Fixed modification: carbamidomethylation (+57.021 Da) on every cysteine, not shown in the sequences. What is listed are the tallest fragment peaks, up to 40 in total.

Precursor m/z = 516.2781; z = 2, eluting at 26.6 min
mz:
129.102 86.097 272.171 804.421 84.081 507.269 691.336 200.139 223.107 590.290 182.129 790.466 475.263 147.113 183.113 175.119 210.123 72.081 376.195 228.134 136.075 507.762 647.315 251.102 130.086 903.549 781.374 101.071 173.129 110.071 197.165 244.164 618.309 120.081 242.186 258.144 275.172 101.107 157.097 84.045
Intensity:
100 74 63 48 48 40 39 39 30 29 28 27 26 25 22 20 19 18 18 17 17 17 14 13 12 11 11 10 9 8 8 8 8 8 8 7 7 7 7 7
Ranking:
1. QVLTDVSNR (confident, 99%)
Mods: none
Chemical formula: C42H74N14O16
Monoisotopic mass: 1030.5407 Da
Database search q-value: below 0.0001
Protein: COP9 signalosome complex subunit 4 (A0A7M7G989)
Neutral mass: 1030.542 Da
Fragment annotation:
- 175.119: y1 +R
- 376.195: y3 +SN
- 475.263: y4 +V
- 590.290: y5 +D
- 691.336: y6 +T
- 804.421: y7 +L
- 228.134: b2 +QV
- 210.123: b2-H2O
- 101.071: a1
- 200.139: a2
- 507.269: precursor-H2O 2+
- 507.762: precursor-NH3 2+
- 72.081: imm V
- 84.045: imm Q-NH3
- 86.097: imm L/I

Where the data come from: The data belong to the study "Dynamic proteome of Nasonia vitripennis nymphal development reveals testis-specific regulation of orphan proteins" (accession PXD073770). Source organism: Nasonia vitripennis. Enzymatic digestion was performed using trypsin. Spectrometer: Q Exactive HF.